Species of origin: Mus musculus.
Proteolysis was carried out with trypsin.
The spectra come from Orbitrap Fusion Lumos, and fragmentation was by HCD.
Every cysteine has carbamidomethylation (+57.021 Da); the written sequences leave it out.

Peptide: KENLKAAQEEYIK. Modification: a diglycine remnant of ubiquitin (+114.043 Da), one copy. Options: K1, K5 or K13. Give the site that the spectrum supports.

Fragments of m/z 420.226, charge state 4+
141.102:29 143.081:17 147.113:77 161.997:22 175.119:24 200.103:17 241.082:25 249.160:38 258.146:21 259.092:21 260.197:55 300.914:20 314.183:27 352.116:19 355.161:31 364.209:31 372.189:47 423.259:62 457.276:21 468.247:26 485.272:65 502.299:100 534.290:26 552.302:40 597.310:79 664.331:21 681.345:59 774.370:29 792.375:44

Modification site K5, peptide KENLK(+114.04)AAQEEYIK. A fit to b2 at 258.146, b4 at 485.272 and y9++ at 597.310 is obtained with K5 and not with K1. K5 fits y1 at 147.113, y3 at 423.259 and y5 at 681.345; the alternative, K13, fails to.

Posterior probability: 99%
Interpreted peaks: 143.081 [int. AA] | 147.113 [y1] | 200.103 [int. AQ] | 241.082 [int. EE-H2O] | 258.146 [b2] | 259.092 [int. EE] | 260.197 [y2] | 314.183 [int. K(+114.04)A] | 355.161 [b3-NH3] | 364.209 [b5++] | 372.189 [b3] | 423.259 [y3] | 457.276 [a4] | 468.247 [b4-NH3] | 485.272 [b4] | 534.290 [y4-H2O] | 552.302 [y4] | 597.310 [y9++] | 681.345 [y5] | 792.375 [y6-NH3]